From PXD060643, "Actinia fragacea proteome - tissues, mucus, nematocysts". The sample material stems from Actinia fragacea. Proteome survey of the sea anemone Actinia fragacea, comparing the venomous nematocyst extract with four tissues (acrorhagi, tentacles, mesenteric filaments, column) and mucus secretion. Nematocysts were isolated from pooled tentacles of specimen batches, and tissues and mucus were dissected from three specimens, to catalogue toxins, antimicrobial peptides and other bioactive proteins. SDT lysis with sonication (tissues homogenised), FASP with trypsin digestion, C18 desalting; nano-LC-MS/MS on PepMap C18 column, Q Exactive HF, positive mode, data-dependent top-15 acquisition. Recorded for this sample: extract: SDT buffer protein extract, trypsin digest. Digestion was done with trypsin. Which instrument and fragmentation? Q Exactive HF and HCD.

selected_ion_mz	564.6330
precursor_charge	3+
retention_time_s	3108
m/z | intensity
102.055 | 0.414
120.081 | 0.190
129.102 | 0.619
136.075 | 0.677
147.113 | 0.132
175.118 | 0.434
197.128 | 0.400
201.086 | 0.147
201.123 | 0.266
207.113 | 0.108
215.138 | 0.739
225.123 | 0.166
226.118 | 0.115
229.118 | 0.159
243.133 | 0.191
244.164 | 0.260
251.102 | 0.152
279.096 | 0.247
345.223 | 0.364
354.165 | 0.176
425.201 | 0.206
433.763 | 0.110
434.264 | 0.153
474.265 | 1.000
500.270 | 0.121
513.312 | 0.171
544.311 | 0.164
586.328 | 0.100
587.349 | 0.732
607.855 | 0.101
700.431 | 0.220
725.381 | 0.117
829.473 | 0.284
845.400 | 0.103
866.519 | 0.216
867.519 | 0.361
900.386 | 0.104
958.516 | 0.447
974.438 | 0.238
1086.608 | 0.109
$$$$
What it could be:
- ELEAYKEEIIEAVR - 0.99
Mods: none
Elemental formula: C75H122N18O26
Calculated mass: 1690.8778 Da
Mass error: -0.4 ppm
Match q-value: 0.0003
Source protein: Protein enabled homolog isoform X1 (LOC116299325, A0A6P8I757)
Residues: 412-425
Precursor neutral mass: 1690.877 Da
Peptide ends: one end was not made by the enzyme
Order not fixed by the main ion series: E1-L2, E3-Y5, A12-V13
Matched peaks: 175.118: y1; 345.223: y3; 474.265: y4; 587.349: y5; 700.431: y6; 829.473: y7; 958.516: y8; 1086.608: y9; 725.381: y12 2+; 243.133: b2; 225.123: b2-H2O; 354.165: b3-H2O; 425.201: b4-H2O; 845.400: b7-H2O; 974.438: b8-H2O; 102.055: a1; 215.138: a2; 201.086: int(EA); 500.270: int(KEEI); 136.075: Y immonium